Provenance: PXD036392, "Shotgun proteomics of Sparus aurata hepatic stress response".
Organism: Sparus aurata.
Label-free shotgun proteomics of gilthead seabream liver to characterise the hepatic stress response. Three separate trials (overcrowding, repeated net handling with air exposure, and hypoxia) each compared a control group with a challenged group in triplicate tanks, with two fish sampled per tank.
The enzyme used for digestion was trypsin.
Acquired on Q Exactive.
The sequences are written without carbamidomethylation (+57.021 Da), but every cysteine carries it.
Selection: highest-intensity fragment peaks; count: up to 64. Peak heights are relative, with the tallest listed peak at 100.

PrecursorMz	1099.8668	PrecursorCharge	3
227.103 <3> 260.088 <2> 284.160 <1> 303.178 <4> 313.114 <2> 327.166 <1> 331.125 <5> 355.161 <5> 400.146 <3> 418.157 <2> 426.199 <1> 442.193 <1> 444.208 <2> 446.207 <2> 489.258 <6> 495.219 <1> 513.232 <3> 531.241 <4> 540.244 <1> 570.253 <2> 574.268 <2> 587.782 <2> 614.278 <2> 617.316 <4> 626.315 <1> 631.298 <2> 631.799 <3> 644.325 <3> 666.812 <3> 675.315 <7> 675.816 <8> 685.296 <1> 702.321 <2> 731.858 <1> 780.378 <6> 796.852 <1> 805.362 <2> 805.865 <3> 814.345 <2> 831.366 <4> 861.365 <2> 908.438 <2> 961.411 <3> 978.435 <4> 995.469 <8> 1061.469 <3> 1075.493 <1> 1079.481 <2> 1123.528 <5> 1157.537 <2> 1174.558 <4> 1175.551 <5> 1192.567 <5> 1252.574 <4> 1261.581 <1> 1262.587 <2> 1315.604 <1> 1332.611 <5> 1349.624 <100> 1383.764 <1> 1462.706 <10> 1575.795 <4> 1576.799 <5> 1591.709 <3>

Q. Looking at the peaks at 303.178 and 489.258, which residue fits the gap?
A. gap=186.080; residue=tryptophan (W); residue mass=186.079

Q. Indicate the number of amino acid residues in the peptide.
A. It has 28 residues.

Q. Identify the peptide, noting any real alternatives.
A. VTMNQQEFTLSAGDSLLIPEQSQYQWQR
Chance of being right: 99%

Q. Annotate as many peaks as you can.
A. PE internal at 227.103, GDS internal at 260.088, y2 at 303.178, SAGD internal at 331.125, PEQ internal at 355.161, PEQS internal at 442.193, b4 at 446.207, y3 at 489.258, PEQSQ internal at 570.253, b5 at 574.268, y4 at 617.316, y10 2+ at 675.315, y10 2+ M+1 at 675.816, b6-NH3 at 685.296, b6 at 702.321, y11 2+ at 731.858, y5 at 780.378, b7-NH3 at 814.345, b7 at 831.366, y6 at 908.438, b8-NH3 at 961.411, b8 at 978.435, y7 at 995.469, b9-H2O at 1061.469, b9 at 1079.481, y8 at 1123.528, b10-H2O at 1174.558, b10 at 1192.567, y9 at 1252.574, b11-H2O at 1261.581, b11-H2O M+1 at 1262.587, y10 at 1349.624, y11 at 1462.706, y12 at 1575.795, y12 M+1 at 1576.799, b15-H2O at 1591.709